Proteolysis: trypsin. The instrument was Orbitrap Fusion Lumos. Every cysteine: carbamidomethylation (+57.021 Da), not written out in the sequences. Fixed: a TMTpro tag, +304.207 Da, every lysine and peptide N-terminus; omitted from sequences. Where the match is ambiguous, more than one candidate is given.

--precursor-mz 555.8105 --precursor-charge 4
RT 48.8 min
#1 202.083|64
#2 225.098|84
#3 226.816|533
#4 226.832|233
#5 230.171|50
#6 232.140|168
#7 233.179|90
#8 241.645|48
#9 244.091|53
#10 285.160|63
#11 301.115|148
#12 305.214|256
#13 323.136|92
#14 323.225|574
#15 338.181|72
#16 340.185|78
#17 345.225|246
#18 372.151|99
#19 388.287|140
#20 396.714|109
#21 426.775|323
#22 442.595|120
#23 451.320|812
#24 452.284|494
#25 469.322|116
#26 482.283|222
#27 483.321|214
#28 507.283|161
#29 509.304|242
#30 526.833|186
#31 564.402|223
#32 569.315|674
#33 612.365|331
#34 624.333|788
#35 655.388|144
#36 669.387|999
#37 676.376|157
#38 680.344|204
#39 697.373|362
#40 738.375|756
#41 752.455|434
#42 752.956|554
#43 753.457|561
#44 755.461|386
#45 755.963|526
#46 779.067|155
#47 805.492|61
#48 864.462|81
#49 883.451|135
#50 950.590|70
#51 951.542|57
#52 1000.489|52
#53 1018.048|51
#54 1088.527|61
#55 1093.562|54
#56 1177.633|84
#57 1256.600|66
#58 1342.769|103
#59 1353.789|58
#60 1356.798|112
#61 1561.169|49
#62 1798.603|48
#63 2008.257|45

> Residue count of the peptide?
Its length is 14 residues.

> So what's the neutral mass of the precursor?
Result 2219.213 Da; calc: (m/z − 1.00728) × 4.

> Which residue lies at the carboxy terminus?
Arginine, i.e. R.

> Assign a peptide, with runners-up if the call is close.
DKISNGNWQSHIGR
Conf.: high

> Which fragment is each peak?
232.140  y2
345.225  y3
482.283  y4
241.645  y4 2+
569.315  y5
285.160  y5 2+
697.373  y6
883.451  y7
426.775  b2 2+
483.321  b3 2+
526.833  b4 2+
612.365  b6 2+
669.387  b7 2+
680.344  y6-NH3
340.185  y6-H2O 2+
338.181  int(SHI)
305.214  tag ion

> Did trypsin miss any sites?
The sequence shows 1: after K2.

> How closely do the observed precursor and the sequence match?
Theoretical m/z 555.8087; mass error +3.3 ppm.

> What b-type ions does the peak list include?
b2, b3, b4, b6 and b7.

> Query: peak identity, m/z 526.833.
At m/z 526.833 the ion is b4 2+, which denotes the first 4 residues (DKIS), charge 2+.